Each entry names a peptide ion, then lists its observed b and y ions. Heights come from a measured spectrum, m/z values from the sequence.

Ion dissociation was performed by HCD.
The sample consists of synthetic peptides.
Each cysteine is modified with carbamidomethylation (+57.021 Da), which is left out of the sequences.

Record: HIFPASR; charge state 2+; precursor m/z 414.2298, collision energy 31
(175.119, 342) y1
(215.624, 11) y4^2+
(251.150, 381) b2
(262.151, 28) y2
(289.158, 29) y5^2+
(333.188, 18) y3
(398.219, 35) b3
(430.241, 266) y4
(566.309, 15) b5
(577.309, 999) y5
(690.393, 335) y6

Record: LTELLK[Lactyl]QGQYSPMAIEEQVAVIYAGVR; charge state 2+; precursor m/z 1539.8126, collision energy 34
(175.119, 503) y1
(215.139, 243) b2
(331.209, 446) y3
(344.182, 595) b3
(402.246, 373) y4
(457.266, 519) b4
(565.309, 999) y5
(570.350, 243) b5
(678.393, 916) y6
(770.466, 223) b6
(777.462, 367) y7
(848.499, 672) y8
(947.567, 255) y9
(1075.626, 394) y10
(1204.668, 253) y11
(1333.700, 695) b11
(1333.711, 695) y12
(1446.795, 275) y13
(1517.832, 288) y14
(1745.914, 700) b15
(1745.925, 700) y16
(1832.958, 453) y17

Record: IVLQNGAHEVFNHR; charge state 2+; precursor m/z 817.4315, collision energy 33
(175.119, 423) y1
(213.160, 945) b2
(312.178, 194) y2
(326.244, 153) b3
(426.221, 231) y3
(454.302, 49) b4
(469.733, 172) y7^2+
(533.763, 94) y9^2+
(568.345, 38) b5
(573.289, 450) y4
(590.784, 315) y10^2+
(654.813, 135) y11^2+
(672.358, 412) y5
(711.355, 837) y12^2+
(760.889, 229) y13^2+
(801.400, 505) y6
(833.463, 103) b8
(938.459, 796) y7
(962.505, 135) b9
(1009.496, 162) y8
(1061.574, 81) b10
(1066.518, 612) y9
(1180.561, 999) y10
(1208.642, 47) b11
(1308.619, 419) y11
(1322.685, 66) b12
(1421.703, 341) y12
(1459.744, 39) b13

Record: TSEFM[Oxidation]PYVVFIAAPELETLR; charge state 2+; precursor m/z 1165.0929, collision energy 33
(175.119, 133) y1
(189.087, 70) b2
(288.203, 38) y2
(318.130, 175) b3
(389.251, 106) y3
(465.198, 184) b4
(518.293, 41) y4
(612.233, 114) b5
(631.377, 163) y5
(709.286, 18) b6
(760.420, 14) y6
(857.473, 615) y7
(859.480, 42) y15^2+
(872.349, 37) b7
(928.510, 451) y8
(971.418, 60) b8
(999.547, 743) y9
(1070.486, 19) b9
(1112.631, 470) y10
(1217.555, 16) b10
(1259.699, 930) y11
(1358.768, 923) y12
(1457.836, 289) y13
(1620.900, 86) y14
(1717.952, 999) y15
(1864.988, 14) y16

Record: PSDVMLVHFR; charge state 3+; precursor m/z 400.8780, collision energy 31
(175.119, 457) y1
(185.092, 124) b2
(230.127, 326) y3^2+
(279.661, 121) y4^2+
(300.119, 270) b3
(322.187, 410) y2
(336.203, 114) y5^2+
(399.187, 346) b4
(401.723, 170) y6^2+
(440.223, 32) b8^2+
(451.257, 63) y7^2+
(459.246, 999) y3
(508.771, 19) y8^2+
(530.228, 291) b5
(552.287, 235) y9^2+
(558.315, 791) y4
(643.312, 95) b6
(671.399, 531) y5
(742.380, 3) b7
(802.439, 443) y6
(901.508, 74) y7

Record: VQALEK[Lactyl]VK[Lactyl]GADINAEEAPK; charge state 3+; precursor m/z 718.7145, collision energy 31
(147.113, 435) y1
(228.134, 540) b2
(244.166, 722) y2
(299.171, 449) b3
(315.203, 491) y3
(371.211, 298) b6^2+
(379.688, 9) y7^2+
(412.255, 221) b4
(436.230, 38) y8^2+
(520.803, 54) b8^2+
(529.262, 120) y10^2+
(541.298, 198) b5
(549.314, 32) b9^2+
(573.288, 162) y5
(644.325, 315) y6
(657.830, 208) y12^2+
(707.365, 13) y13^2+
(741.414, 595) b6
(758.368, 640) y7
(840.483, 418) b7
(871.452, 418) y8
(986.479, 394) y9
(1040.599, 65) b8
(1057.516, 303) y10
(1097.620, 4) b9
(1114.537, 999) y11
(1314.654, 254) y12
(1413.722, 23) y13
(1613.838, 24) y14